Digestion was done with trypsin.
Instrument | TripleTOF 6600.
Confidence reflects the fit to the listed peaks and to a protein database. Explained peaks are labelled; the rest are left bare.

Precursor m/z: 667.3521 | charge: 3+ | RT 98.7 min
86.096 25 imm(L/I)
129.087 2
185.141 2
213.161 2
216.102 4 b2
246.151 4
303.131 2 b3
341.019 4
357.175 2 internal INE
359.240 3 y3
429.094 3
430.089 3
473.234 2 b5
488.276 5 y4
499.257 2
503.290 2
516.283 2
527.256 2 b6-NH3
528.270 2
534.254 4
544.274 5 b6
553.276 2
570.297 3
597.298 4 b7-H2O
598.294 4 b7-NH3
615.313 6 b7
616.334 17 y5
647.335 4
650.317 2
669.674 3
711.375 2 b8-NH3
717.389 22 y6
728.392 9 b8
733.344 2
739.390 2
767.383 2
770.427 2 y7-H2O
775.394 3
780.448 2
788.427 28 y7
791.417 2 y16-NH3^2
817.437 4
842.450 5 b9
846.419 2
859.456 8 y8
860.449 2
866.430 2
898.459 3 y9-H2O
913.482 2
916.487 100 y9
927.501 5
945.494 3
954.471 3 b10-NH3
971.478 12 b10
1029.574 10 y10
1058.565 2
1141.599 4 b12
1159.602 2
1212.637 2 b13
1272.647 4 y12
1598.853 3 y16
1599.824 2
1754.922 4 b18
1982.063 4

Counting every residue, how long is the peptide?
It has 20 residues.

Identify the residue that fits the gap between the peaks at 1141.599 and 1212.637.
With a residue mass of 71.037, alanine (A) matches the gap of 71.038.

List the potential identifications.
TNSVAAAINELGAATQEIAR (0.99)